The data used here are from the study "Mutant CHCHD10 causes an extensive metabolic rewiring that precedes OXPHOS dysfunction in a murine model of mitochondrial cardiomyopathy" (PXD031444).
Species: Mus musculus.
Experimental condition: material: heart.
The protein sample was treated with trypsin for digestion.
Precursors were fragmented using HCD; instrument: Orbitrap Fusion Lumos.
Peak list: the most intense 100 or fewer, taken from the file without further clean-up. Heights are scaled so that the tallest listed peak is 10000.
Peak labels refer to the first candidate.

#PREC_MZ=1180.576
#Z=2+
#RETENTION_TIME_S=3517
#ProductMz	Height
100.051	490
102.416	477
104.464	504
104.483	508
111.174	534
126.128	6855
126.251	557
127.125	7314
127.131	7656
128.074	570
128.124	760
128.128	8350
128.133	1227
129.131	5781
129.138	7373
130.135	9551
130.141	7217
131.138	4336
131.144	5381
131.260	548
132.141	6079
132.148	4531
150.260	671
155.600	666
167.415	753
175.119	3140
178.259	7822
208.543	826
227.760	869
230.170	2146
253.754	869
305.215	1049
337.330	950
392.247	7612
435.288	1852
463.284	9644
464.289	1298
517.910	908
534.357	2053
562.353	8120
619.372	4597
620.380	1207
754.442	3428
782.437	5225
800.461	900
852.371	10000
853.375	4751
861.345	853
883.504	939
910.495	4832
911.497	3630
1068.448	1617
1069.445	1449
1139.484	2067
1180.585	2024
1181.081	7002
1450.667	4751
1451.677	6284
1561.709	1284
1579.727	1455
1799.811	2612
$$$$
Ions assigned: 126.128 tag reporter, 127.125 tag reporter, 127.131 tag reporter, 128.124 tag reporter, 128.128 tag reporter, 128.133 tag reporter, 129.131 tag reporter, 129.138 tag reporter, 130.135 tag reporter, 130.141 tag reporter, 131.138 tag reporter, 131.144 tag reporter, 132.141 tag reporter, 132.148 tag reporter, 175.119 y1, 305.215 cleaved tag, 392.247 b1, 435.288 a2, 463.284 b2, 464.289 b2 M+1, 534.357 a3, 562.353 b3, 619.372 b4, 620.380 b4 M+1, 754.442 a5, 782.437 b5, 852.371 y7, 853.375 y7 M+1, 910.495 b6, 911.497 b6 M+1, 1068.448 y9, 1069.445 y9 M+1, 1139.484 y10, 1180.585 prec++, 1450.667 y13, 1451.677 y13 M+1, 1561.709 y14-NH3
Peptide matches:
- [TMTpro]-SAVGYQPTLATDMGTMQER: probable
Modified residues: a TMTpro tag on the N-terminus; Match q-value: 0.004; Species: Mus musculus; Order not shown by the fragments: P7-L9, T11-D12, M13-E18